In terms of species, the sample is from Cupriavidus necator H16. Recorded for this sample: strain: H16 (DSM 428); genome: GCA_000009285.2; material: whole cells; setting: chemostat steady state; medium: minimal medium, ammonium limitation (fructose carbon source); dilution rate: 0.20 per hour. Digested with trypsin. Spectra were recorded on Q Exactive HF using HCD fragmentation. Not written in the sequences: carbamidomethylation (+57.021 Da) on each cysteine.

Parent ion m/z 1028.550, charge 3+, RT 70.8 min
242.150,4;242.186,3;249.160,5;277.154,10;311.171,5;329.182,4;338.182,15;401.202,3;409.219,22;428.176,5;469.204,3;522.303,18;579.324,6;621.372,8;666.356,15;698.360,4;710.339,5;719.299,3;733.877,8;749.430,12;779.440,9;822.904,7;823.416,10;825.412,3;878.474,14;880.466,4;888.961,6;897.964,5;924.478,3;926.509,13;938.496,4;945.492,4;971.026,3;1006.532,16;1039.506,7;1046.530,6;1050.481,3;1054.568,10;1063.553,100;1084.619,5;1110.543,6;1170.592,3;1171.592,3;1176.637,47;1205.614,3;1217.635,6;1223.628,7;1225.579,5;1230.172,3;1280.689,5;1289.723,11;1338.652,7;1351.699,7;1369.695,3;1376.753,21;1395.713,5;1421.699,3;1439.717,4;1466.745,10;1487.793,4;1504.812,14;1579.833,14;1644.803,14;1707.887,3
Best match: DLKPGAGGELQLTDAIQSLLGQEQVLAYR
Confidence: 99%
Chemical formula: C135H223N37O45 | Explained intensity: 68% | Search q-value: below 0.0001 | Protein match: UTP--glucose-1-phosphate uridylyltransferase (galU, Q0K840) | Protein's organism: Cupriavidus necator | Order taken from the database: D1-E9, Q11-T13, Y28-R29
Fragment annotation: 338.18 [y2] | 409.22 [y3] | 522.30 [y4] | 621.37 [y5] | 749.43 [y6] | 878.47 [y7] | 1006.53 [y8] | 1063.55 [y9] | 1176.64 [y10] | 1289.72 [y11] | 1376.75 [y12] | 1504.81 [y13] | 825.41 [b9] | 938.50 [b10] | 1280.69 [b13] | 1395.71 [b14] | 698.36 [b14++] | 1466.75 [b15] | 733.88 [b15++] | 1579.83 [b16] | 1707.89 [b17] | 897.96 [b18++] | 1046.53 [y9-NH3] | 1487.79 [y13-NH3] | 311.17 [b7-H2O++] | 888.96 [b18-H2O++] | 1223.63 [b24-NH3++] | 242.15 [internal LQ] | 242.19 [internal LK] | 329.18 [internal IQS] | 401.20 [internal LTDA] | 469.20 [internal PGAGGE]
Apparently also in the isolation window: YLLPDVETM(+15.99)FLTPSDQYQFISGTFVR [z=3] - 277.15 [b2] | 579.32 [y5] | 666.36 [y6] | 779.44 [y7] | 926.51 [y8] | 1054.57 [y9] | 1217.64 [y10] | 1225.58 [b10] | 1439.72 [b12] | 1644.80 [y14]